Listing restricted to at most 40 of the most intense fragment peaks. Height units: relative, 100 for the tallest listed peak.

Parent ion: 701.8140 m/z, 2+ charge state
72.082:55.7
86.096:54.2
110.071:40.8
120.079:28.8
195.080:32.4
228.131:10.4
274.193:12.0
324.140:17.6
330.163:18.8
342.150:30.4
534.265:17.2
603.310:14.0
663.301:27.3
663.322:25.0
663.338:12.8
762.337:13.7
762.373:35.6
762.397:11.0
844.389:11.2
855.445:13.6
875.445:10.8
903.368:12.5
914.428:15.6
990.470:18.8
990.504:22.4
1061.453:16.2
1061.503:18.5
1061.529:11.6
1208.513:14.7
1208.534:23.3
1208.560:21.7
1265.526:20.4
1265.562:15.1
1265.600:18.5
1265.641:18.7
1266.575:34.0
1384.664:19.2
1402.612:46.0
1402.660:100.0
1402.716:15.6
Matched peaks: 110.071 is imm H; 120.079 is imm F; 195.080 is b2; 324.140 is b3-H2O; 342.150 is b3; 914.428 is y8; 1061.503 is y9; 1208.560 is y10; 1265.600 is y11
First choice: HGFFATYEAFGR - highly likely
Monoisotopic mass: 1401.6466 Da | Error: -23.6 ppm | Matched intensity: 23% | Backbone bonds with an ion: 4 of 11 | Neutral mass: 1401.613 Da
Further peaks fit a co-eluting peptide: TDLVDDDELVDLVEMEVR (3+, m/z 702.35): 330.163 is b3; 534.265 is y4; 663.301 is y5; 762.373 is y6; 875.445 is y7; 990.470 is y8

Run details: The sample: organism: Lactobacillus reuteri; strain: ATCC 23272; material: cell pellet; time: 60 h growth; medium: MRS broth, anaerobic. The digestion used trypsin. The spectra were recorded on TripleTOF 5600.